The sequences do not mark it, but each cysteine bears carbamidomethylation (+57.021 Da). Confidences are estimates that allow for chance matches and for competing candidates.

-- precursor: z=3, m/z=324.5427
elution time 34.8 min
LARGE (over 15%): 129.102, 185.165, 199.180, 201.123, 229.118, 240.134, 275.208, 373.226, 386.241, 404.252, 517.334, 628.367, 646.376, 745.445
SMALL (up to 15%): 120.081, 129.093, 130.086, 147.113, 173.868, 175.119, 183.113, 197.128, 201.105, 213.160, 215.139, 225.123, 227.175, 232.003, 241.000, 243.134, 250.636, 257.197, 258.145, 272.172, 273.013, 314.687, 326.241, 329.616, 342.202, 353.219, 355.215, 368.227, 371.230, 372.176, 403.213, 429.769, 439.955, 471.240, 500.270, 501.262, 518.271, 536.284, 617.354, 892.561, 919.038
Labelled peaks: 147.113 is y1 +K | 275.208 is y2 +K | 404.252 is y3 +E | 517.334 is y4 +L | 646.376 is y5 +E | 745.445 is y6 +V | 373.226 is y6^2 | 429.769 is y7^2 +I | 227.175 is b2 +LI | 326.241 is b3 +V | 129.102 is y1-18 | 130.086 is y1-17 | 257.197 is y2-18 | 386.241 is y3-18 | 628.367 is y5-18 | 314.687 is y5-18^2 | 199.180 is a2 | 185.165 is int(IV-28) | 201.123 is int(VE-28) | 213.160 is int(IV) | 215.139 is int(EL-28) | 225.123 is int(EL-18) | 229.118 is int(VE) | 240.134 is int(EK-18) | 243.134 is int(EL) | 258.145 is int(EK) | 342.202 is int(IVE) | 353.219 is int(LEK-18) | 371.230 is int(LEK) | 372.176 is int(ELE) | 500.270 is int(ELEK)
Leading candidate: LIVELEKK (near certain, 99%)
Modifications: none | Elemental formula: C45H82N10O13 | Precursor mass error: -0.0 ppm | Bond coverage: 7 of 7 | Species: Homo sapiens | Precursor neutral mass: 970.606 Da | Order not shown by the fragments: none

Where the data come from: Taxonomy: Homo sapiens. Proteins were proteolysed with trypsin. Fragmentation method: HCD.